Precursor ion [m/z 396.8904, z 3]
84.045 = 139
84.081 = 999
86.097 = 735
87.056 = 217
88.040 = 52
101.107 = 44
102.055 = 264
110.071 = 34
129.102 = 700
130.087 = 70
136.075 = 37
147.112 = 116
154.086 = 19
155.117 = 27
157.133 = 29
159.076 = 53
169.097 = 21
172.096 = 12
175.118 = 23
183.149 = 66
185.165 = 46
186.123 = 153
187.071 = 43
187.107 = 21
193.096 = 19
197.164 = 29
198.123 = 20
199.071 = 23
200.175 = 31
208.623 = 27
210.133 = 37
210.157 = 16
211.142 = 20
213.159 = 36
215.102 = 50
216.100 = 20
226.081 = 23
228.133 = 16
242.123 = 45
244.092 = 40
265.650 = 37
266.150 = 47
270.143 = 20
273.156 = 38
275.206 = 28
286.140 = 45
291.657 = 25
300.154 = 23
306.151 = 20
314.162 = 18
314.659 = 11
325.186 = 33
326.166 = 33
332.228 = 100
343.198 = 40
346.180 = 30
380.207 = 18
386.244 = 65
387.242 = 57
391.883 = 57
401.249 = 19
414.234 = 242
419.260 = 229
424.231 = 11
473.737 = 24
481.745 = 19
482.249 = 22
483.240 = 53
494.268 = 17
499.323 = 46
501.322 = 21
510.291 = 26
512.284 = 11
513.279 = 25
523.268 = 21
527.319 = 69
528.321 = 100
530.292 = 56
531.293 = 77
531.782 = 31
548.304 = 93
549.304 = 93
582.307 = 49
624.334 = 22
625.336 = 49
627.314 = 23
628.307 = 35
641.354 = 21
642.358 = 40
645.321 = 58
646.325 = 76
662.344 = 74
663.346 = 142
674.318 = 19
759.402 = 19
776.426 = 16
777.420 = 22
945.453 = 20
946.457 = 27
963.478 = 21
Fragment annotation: 147.112 (y1 +K), 275.206 (y2 +K), 332.228 (y3 +G), 419.260 (y4 +S), 210.133 (y4^2), 548.304 (y5 +E), 662.344 (y6 +N), 343.198 (b3 +KVD), 414.234 (b4 +A), 527.319 (b5 +L), 641.354 (b6 +N), 129.102 (y1-18), 130.087 (y1-17), 401.249 (y4-18), 530.292 (y5-18), 265.650 (y5-18^2), 645.321 (y6-17), 210.157 (b2-18), 211.142 (b2-17), 325.186 (b3-18), 326.166 (b3-17), 510.291 (b5-17), 624.334 (b6-17), 101.107 (a1), 200.175 (a2), 499.323 (a5), 273.156 (int(SGK)), 286.140 (int(VDA)), 300.154 (int(DAL)), 84.045 (Imm-E-18), 84.081 (Imm-K-17), 86.097 (Imm-L/I), 87.056 (Imm-N), 88.040 (Imm-D), 102.055 (Imm-E)
Proposed sequence: KVDALNESGKK (99%)
PTMs: none
Intensity explained: 67%
Bonds covered: 8 of 10
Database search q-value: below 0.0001
Protein match: Small ribosomal subunit protein uS19 (rpsS, A0A9R0NRB4)

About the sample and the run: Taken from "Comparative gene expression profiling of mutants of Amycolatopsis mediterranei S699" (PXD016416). Sample species: Amycolatopsis mediterranei S699. Cells lysed in SDS/DTT buffer with heat-freeze cycles and bead beating, acetone/TCA precipitation, trypsin digestion (in-solution or in-gel), nanoLC C18 reversed-phase with data-dependent MS/MS on an Orbitrap. Conditions of this sample: material: cells. The proteins had been digested by trypsin. Instrument used: Q Exactive.